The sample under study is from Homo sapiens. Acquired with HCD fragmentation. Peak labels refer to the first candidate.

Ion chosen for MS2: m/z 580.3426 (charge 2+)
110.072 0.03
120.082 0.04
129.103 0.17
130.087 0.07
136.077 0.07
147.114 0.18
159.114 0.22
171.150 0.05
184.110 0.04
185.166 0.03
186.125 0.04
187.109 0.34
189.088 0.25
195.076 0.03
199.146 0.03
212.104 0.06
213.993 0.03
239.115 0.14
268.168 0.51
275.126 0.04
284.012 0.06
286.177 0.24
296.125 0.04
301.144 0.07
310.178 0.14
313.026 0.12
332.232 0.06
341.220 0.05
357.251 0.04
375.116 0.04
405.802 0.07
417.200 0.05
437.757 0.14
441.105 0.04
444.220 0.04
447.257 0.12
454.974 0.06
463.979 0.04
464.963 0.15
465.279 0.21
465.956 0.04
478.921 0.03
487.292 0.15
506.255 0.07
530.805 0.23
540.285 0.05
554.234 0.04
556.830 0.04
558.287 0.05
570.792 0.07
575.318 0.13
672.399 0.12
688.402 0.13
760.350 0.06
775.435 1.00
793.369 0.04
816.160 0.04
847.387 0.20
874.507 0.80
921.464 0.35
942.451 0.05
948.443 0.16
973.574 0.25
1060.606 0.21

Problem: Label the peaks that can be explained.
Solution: y1-H2O = 129.103; y1-NH3 = 130.087; y1 = 147.114; a2 = 159.114; internal VV-CO = 171.150; internal GK = 186.125; b2 = 187.109; internal VV = 199.146; b3-H2O = 268.168; b3 = 286.177; y3 = 332.232; y8++ = 437.757; y4 = 447.257; y9++ = 487.292; y10++ = 530.805; y5-NH3 = 558.287; y5 = 575.318; y6 = 688.402; y7 = 775.435; y8 = 874.507; y9 = 973.574; y10 = 1060.606

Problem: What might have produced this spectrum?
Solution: VSVVSLQDGKK (high, 99%)

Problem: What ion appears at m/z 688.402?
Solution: The signal at m/z 688.402 is annotated y6: the last 6 residues (LQDGKK), charge 1+.

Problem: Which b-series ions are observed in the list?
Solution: b2 and b3.

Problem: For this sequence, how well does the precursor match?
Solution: From the calculated m/z, 580.3377, an error of +8.5 ppm follows.